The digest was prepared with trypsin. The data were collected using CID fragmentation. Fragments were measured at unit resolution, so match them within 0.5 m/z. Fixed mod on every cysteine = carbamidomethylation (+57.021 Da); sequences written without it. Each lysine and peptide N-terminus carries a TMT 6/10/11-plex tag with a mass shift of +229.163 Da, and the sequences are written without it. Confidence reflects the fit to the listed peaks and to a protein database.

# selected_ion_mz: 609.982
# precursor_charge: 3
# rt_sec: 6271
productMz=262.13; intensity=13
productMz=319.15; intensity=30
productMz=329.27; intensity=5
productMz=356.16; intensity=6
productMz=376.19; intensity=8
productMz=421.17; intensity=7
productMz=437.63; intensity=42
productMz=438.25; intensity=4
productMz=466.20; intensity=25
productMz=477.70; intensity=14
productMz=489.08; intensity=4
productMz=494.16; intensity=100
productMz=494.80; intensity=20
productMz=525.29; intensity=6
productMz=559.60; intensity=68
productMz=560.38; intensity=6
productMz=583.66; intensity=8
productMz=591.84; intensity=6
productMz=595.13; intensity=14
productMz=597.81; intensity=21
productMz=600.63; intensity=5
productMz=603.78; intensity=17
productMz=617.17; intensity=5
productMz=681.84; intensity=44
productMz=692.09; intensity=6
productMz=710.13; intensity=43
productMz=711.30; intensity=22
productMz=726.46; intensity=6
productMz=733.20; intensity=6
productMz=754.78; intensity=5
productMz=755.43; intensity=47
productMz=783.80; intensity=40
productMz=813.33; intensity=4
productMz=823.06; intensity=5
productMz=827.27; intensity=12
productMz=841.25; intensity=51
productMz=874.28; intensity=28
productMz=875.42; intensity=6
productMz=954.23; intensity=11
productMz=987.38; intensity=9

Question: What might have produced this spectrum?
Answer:
#1 VPVWYIMDEFGSR - 0.99

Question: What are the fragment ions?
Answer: y2 at 262.13; y3 at 319.15; y4 at 466.20; y5 at 595.13; y6 at 710.13; y7 at 841.25; y7²⁺ at 421.17; y8 at 954.23; y8²⁺ at 477.70; b1 at 329.27; b3 at 525.29; b5 at 874.28; b5²⁺ at 437.63; b6 at 987.38; b6²⁺ at 494.16; b8²⁺ at 617.17; b9²⁺ at 681.84; b10²⁺ at 755.43; b11²⁺ at 783.80; b12²⁺ at 827.27; b7²⁺ or y9²⁺ at 559.60; b5 M+1 at 875.42

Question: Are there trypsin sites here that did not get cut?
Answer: Missed cleavages: none.

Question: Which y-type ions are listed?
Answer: y2, y3, y4, y5, y6, y7 and y8.